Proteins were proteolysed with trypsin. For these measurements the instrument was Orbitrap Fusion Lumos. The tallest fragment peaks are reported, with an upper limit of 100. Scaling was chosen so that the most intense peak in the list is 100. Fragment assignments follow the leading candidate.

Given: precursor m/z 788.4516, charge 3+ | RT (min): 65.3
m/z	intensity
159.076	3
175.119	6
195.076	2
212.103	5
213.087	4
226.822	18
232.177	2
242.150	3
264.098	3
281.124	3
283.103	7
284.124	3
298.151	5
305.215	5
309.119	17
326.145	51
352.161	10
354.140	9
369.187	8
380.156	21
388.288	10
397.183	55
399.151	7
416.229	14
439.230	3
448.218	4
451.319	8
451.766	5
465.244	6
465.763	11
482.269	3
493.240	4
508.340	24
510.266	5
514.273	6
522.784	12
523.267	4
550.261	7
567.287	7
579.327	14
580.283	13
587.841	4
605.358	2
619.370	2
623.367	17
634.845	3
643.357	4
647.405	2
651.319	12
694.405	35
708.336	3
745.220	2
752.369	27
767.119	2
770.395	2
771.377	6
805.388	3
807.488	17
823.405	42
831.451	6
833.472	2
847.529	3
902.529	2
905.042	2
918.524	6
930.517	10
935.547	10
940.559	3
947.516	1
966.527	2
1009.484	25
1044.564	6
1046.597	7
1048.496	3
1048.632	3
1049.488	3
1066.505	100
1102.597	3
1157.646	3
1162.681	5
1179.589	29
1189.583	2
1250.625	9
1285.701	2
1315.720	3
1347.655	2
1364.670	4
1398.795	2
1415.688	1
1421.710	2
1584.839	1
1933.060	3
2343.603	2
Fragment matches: {"b2": 159.076, "cleaved tag": 305.215, "y1": 451.319, "y2": 508.340, "y3-H2O": 605.358, "y3": 623.367, "y4": 694.405, "y5": 807.488, "y10^2+": 847.529, "y11^2+": 905.042, "y6-NH3": 918.524, "y6": 935.547, "y12^2+": 940.559, "y14^2+": 1046.597, "y7": 1048.632, "b8": 1102.597, "y8": 1162.681, "b10": 1315.720}
Ranked matches:
1. TGIPDADK[+304.2071]VNIQIADGK[+304.2071] (99%)
Modifications: a TMTpro tag on K8 and a TMTpro tag on K17
Molecular formula: C91[13C]14H177N23[15N]4O33
Precursor error: -1.0 ppm
Explained intensity: 18%
Backbone bonds with an ion: 14 of 16
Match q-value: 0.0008
Residues the ladder does not order: T1-G2, P4-D5